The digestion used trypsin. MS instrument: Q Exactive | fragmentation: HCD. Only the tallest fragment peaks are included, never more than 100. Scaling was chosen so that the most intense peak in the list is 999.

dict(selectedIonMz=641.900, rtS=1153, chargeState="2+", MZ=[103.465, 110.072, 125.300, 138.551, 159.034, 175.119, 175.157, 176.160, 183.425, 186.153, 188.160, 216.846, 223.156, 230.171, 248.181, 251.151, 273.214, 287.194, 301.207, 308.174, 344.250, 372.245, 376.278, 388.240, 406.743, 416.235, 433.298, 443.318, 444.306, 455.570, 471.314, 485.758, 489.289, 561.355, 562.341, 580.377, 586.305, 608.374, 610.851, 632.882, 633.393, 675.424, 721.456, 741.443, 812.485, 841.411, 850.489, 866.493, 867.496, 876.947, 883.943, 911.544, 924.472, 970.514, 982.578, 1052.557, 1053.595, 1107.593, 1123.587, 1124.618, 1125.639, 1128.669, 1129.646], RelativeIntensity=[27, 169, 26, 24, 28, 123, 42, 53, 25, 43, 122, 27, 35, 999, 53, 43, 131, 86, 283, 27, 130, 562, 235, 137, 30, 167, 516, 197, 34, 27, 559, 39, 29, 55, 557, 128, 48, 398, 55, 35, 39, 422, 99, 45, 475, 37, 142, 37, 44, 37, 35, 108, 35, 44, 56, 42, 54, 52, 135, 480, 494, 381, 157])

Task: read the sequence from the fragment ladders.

Charge 2+ and m/z 641.900 put the neutral mass of the precursor at 1281.785 Da.

Here is the y series, read from the C-terminus and starting from water plus a proton (19.018):
y1 376.278: +357.260 = K(+229.16)
y2 433.298: +57.020 = G
y3 562.341: +129.043 = E
y4 675.424: +113.083 = L/I
y5 812.485: +137.061 = H
y6 911.544: +99.059 = V
Remainder from the last y ion to MH+: 371.25 = possibly A + A, after taking off the terminal +229.16

Here is the b series, read from the N-terminus and starting from a proton (1.007):
b1 301.207: +300.200 = A with the terminal +229.16
b2 372.245: +71.038 = A
b3 471.314: +99.069 = V
b4 608.374: +137.060 = H
b5 721.456: +113.082 = L/I
Whole peptide (MH+, less water) minus the last b ion: 543.33 = a gap (could be K(+229.16) + W, in either order)

The peptide matched here is (+229.16)-AAVHLEGK(+229.16); its mass is calculated as 1281.781 Da. Caveat: nothing in these steps tells L from I.

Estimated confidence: very high, 99%
Ions assigned: imm H = 110.072 | internal-HL-28 = 223.156 | cleaved tag = 230.171 | internal-HL = 251.151 | a1 = 273.214 | b1 = 301.207 | internal-AVH = 308.174 | a2 = 344.250 | b2 = 372.245 | y1 = 376.278 | y5^2 = 406.743 | y2 = 433.298 | a3 = 443.318 | b3 = 471.314 | y3 = 562.341 | a4 = 580.377 | b4 = 608.374 | y4 = 675.424 | b5 = 721.456 | y5 = 812.485 | y6 = 911.544